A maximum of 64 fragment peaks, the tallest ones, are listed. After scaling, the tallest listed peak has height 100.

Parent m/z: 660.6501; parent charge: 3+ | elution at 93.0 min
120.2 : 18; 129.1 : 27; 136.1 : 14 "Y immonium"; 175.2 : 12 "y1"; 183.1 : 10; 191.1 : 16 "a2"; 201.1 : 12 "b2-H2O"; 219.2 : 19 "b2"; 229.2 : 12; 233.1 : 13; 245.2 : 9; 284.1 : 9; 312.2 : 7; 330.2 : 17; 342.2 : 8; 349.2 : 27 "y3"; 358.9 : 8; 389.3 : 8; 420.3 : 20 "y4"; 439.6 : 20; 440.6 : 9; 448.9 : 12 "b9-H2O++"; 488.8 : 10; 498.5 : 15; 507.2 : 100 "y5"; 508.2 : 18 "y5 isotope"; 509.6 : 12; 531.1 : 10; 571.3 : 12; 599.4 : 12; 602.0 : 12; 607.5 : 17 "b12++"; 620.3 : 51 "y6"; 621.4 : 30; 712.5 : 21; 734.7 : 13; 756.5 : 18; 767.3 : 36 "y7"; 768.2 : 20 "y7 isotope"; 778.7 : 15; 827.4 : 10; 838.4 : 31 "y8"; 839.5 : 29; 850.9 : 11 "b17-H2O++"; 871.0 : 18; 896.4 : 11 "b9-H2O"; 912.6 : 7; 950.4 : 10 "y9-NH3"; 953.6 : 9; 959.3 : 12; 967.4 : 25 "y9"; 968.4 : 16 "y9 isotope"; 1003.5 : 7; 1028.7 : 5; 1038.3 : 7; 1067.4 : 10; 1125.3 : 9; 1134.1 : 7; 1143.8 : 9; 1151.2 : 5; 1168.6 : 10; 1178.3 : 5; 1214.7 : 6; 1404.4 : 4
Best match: FAGGDYTTTVEAFISASSR
Confidence: secure
Modified residues: none | Chemical formula: C87H130N22O31 | Precursor mass error: +0.6 ppm | Explained intensity: 48% | Backbone bonds with an ion: 9 of 18 | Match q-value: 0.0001 | Residues whose order the peaks leave open: F1-A2, G3-V10

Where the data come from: The sample was taken from Xenopus laevis. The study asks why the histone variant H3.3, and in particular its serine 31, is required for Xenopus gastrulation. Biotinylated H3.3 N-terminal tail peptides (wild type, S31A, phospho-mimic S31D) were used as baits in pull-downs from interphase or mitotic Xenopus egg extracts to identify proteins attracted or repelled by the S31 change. Experimental condition: material: egg extract; extract: biotinylated H3.3 N-terminal tail peptide pull-down, streptavidin beads. Proteins were digested with trypsin. The fragmentation method was HCD, and the measurements were made on Orbitrap Fusion. Fragments were measured at unit resolution, so match them within 0.5 m/z.